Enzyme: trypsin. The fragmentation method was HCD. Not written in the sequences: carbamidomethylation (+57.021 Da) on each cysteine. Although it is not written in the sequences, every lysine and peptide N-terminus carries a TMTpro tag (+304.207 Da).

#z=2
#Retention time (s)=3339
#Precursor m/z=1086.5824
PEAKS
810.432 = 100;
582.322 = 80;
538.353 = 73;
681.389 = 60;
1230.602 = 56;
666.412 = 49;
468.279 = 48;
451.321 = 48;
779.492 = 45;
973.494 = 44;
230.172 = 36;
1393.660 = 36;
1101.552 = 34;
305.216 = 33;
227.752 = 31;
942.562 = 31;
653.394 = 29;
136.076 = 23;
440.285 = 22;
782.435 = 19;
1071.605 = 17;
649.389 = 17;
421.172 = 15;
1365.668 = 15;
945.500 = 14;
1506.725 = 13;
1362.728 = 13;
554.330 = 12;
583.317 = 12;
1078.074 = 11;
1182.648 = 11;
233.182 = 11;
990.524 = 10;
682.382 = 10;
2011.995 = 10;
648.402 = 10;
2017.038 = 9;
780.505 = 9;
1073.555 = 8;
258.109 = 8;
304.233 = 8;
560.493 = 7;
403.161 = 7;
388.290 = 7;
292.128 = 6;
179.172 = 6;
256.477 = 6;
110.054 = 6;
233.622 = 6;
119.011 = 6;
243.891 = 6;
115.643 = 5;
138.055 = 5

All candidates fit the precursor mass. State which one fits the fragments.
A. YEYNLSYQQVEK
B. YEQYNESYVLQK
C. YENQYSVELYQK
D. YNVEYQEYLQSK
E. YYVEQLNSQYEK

Choice D, YNVEYQEYLQSK. How many b and y ions match? 3 for A, 2 for B, 2 for C, 16 for D and 2 for E.

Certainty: 99%
Peak labels: {"imm. Y": 136.076, "internal QE": 258.109, "internal YQ": 292.128, "whole tag": 305.216, "internal EYQ-H2O": 403.161, "internal EYQ": 421.172, "a1": 440.285, "y1": 451.321, "b1": 468.279, "y2": 538.353, "a2": 554.330, "b2": 582.322, "y3-H2O": 648.402, "y3-NH3": 649.389, "a3": 653.394, "y3": 666.412, "b3": 681.389, "y4": 779.492, "a4": 782.435, "b4": 810.432, "y5": 942.562, "a5": 945.500, "b5": 973.494, "y6": 1071.605, "a6": 1073.555, "parent-NH3^2": 1078.074, "b6": 1101.552, "y7-NH3": 1182.648, "b7": 1230.602, "y8": 1362.728, "a8": 1365.668, "b8": 1393.660, "b9": 1506.725}